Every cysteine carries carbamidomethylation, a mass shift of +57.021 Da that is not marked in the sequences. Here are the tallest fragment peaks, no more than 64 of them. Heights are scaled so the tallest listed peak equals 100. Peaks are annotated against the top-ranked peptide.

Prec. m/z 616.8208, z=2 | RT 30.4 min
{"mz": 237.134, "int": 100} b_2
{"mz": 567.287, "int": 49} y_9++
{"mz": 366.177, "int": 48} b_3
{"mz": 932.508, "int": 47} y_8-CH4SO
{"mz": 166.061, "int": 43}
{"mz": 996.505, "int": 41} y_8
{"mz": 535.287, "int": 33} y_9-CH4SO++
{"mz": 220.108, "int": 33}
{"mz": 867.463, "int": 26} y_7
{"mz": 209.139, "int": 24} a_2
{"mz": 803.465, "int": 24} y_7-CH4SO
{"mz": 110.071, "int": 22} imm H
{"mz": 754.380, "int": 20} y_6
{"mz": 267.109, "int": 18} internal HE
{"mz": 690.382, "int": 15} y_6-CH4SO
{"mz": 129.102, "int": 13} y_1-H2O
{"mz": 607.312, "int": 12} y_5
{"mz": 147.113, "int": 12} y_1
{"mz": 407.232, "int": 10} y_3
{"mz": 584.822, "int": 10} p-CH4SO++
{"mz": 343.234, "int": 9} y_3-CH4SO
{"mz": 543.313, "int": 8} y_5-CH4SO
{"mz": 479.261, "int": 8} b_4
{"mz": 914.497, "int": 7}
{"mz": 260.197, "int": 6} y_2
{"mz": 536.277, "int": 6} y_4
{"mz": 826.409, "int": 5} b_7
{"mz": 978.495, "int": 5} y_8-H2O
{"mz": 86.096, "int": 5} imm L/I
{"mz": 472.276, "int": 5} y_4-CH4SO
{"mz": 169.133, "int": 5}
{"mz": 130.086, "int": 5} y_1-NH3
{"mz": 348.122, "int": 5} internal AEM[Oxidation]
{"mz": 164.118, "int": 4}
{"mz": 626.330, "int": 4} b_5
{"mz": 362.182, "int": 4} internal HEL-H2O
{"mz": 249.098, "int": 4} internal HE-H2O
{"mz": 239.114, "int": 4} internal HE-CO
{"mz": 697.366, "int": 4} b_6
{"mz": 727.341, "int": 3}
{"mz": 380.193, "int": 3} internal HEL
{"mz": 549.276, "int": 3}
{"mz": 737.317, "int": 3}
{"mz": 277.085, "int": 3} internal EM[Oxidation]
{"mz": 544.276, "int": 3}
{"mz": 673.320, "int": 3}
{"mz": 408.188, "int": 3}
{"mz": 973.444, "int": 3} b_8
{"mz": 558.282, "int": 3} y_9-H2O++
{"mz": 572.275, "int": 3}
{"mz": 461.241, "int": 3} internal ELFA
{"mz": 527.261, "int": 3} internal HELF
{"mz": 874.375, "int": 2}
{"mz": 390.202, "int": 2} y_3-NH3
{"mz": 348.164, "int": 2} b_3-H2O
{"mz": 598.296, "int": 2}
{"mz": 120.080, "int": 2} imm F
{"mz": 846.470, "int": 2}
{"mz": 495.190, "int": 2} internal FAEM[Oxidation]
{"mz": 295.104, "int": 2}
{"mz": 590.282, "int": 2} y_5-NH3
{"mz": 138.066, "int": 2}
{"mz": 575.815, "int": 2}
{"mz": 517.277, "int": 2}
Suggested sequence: VHELFAEM[Oxidation]LK
Estimated probability: 99%
Calculated mass: 1231.6271 Da; Precursor error: -0.0 ppm; Bond coverage: 9 of 9; Organism: Prevotella intermedia; Order not shown by the fragments: none

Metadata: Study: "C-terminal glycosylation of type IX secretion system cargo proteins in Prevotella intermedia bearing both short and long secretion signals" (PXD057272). The sample material stems from Prevotella intermedia ATCC 25611 = DSM 20706. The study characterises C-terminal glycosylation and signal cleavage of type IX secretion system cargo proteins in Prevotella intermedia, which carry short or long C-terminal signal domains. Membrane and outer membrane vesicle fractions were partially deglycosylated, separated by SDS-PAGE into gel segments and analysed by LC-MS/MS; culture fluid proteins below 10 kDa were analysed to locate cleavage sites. Conditions of this sample: strain: ATCC 25611; medium: brain-heart infusion and tryptic soy broth with hemin, vitamin K and cysteine; time: 24 h growth. Digest: trypsin. Measured on Orbitrap Fusion Lumos.